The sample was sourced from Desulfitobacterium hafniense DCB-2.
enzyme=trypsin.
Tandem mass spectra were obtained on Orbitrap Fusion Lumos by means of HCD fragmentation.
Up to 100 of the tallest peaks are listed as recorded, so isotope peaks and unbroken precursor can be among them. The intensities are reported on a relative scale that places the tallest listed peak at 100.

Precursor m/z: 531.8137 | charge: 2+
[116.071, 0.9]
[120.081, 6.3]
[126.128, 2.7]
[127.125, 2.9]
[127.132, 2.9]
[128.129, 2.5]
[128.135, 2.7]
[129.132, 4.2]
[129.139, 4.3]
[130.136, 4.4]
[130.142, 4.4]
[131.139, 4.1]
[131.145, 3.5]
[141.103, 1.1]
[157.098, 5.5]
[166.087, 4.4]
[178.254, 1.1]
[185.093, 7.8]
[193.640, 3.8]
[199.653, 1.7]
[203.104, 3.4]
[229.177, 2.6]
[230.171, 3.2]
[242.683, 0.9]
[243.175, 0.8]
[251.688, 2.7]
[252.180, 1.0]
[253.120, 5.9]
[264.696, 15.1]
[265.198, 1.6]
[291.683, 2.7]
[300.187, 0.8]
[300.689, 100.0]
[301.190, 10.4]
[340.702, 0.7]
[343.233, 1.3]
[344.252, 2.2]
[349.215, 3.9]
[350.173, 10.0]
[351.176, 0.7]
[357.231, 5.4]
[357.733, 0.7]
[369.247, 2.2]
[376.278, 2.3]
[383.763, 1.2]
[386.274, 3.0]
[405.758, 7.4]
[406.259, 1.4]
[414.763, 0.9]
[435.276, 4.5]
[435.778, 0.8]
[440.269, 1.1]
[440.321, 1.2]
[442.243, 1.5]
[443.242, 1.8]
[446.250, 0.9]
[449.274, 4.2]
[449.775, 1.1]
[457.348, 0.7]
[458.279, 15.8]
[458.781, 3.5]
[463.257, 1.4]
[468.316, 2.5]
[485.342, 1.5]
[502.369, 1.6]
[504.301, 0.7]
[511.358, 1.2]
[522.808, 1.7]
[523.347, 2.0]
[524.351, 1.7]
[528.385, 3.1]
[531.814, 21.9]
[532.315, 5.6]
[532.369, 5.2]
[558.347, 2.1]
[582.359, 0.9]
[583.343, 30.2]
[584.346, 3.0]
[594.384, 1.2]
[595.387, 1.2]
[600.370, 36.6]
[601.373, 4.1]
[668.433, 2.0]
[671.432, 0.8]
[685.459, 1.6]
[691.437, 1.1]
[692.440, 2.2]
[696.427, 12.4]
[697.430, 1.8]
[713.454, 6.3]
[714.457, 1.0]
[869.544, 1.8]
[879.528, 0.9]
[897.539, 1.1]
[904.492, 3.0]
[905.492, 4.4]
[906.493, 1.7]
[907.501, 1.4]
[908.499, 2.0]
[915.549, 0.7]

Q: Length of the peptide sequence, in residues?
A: Number of residues: 7.

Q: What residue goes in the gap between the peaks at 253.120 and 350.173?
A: The two peaks differ by 97.053; this matches proline (P), residue mass 97.053.

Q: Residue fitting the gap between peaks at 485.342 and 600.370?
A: Gap: 115.028 | Match: aspartate (D) | Residue mass: 115.027

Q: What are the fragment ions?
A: y1 +F (166.087), y2 +S (253.120), y3 +P (350.173), y4 +I (463.257), b1 +[TMT6plex]-R (386.274), b2 +V (485.342), b3 +D (600.370), b4 +I (713.454), b4++ (357.231), b5++ +P (405.758), b6 +S (897.539), b6++ (449.274), b2-NH3 (468.316), b3-H2O (582.359), b3-NH3 (583.343), b4-NH3 (696.427), b6-H2O (879.528), b6-H2O++ (440.269), a2 (457.348), a4 (685.459), a6 (869.544), p-H2O++ (522.808), p++ (531.814), F immonium (120.081), intact tag (230.171), reporter (126.128), reporter (127.125), reporter (127.132), reporter (128.129), reporter (128.135), reporter (129.132), reporter (129.139), reporter (130.136), reporter (130.142), reporter (131.139), reporter (131.145), y3 M+1 (351.176), b4++ M+1 (357.733), b5++ M+1 (406.259), b6++ M+1 (449.775), p++ M+1 (532.315), b3-NH3 M+1 (584.346), b3 M+1 (601.373), b4-NH3 M+1 (697.430), b4 M+1 (714.457)

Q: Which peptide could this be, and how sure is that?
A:
1. [TMT6plex]-RVDIPSF (secure, 99%)

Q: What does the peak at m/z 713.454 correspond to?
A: Ion: b4. m/z: 713.454. Corresponds to the first 4 residues (RVDI), charge 1+.

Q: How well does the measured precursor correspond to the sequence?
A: Theoretical m/z 531.8109; mass error +5.3 ppm.

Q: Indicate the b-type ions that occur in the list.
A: b1, b2, b3, b4, b5 and b6.